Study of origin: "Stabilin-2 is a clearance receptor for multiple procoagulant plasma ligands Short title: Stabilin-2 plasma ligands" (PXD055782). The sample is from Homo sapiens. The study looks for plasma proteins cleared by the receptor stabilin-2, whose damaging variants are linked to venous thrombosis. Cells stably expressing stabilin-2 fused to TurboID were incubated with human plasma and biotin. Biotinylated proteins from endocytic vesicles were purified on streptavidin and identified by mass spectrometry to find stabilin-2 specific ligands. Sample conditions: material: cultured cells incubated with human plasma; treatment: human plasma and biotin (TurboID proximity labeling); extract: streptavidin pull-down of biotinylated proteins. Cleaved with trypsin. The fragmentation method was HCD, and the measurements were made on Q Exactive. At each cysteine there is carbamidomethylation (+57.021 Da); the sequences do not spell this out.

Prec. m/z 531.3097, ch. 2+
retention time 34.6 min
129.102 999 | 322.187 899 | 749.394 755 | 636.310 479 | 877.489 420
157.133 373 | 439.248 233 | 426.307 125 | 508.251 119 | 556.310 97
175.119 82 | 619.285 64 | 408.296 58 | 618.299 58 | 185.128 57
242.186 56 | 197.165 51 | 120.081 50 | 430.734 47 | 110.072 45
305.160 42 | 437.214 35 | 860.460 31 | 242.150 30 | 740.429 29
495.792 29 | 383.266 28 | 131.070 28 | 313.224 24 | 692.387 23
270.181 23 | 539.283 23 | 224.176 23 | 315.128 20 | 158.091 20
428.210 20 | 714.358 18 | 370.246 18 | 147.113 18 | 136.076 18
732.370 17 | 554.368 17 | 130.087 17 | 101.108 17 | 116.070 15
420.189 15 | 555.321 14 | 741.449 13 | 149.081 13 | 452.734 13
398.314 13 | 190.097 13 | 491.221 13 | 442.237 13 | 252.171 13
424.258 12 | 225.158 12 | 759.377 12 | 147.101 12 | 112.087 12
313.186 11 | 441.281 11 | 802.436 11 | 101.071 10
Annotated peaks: 175.119 is y1, 322.187 is y2, 437.214 is y3, 508.251 is y4, 636.310 is y5, 749.394 is y6, 877.489 is y7, 439.248 is y7 2+, 495.792 is y8 2+, 185.128 is b2, 313.224 is b3, 426.307 is b4, 554.368 is b5, 740.429 is b7, 158.091 is y1-NH3, 305.160 is y2-NH3, 420.189 is y3-NH3, 491.221 is y4-NH3, 618.299 is y5-H2O, 619.285 is y5-NH3, 732.370 is y6-NH3, 860.460 is y7-NH3, 430.734 is y7-NH3 2+, 408.296 is b4-H2O, 157.133 is a2, 398.314 is a4, 242.150 is int(LQ), 242.186 is int(IK), 313.186 is int(LQA), 315.128 is int(QAD), 370.246 is int(KLQ), 441.281 is int(KLQA), 101.071 is imm Q, 101.108 is imm K, 112.087 is imm R-NH3, 120.081 is imm F
Peptide call: AIKLQADFR, probability 0.99
Mods: none | Calculated monoisotopic mass: 1060.6029 Da | Mass error: +1.8 ppm | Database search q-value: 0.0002 | Species: Homo sapiens | Measured neutral mass: 1060.605 Da